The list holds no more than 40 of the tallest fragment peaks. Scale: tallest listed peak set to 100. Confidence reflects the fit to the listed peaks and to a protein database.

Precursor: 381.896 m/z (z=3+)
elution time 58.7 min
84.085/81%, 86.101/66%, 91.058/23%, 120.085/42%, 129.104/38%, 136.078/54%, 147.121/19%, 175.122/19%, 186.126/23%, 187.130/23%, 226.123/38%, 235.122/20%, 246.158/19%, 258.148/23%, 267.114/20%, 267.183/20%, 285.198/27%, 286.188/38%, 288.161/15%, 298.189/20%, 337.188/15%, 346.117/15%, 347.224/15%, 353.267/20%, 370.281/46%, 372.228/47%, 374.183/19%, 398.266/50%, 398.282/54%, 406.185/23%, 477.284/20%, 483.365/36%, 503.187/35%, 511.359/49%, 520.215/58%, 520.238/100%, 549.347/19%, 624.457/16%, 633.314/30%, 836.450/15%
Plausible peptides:
1. KGVILINC(cam)AR (confidence 50%)
2. KGVILLNC(cam)AR (confidence 50%)
Mass alone cannot separate the I and L versions.
Observed mass: 1142.666 Da
Interpreted peaks, taking the likeliest candidate:
175.122	y1
186.126	b2
246.158	y2
267.183	b3-H2O
285.198	b3
398.282	b4
406.185	y3
511.359	b5
520.238	y4
624.457	b6
633.314	y5

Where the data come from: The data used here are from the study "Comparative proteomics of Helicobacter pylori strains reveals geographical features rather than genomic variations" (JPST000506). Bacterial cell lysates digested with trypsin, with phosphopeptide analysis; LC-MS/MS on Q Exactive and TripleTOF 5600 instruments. Sample conditions: organism: Helicobacter pylori. Proteins were digested with trypsin.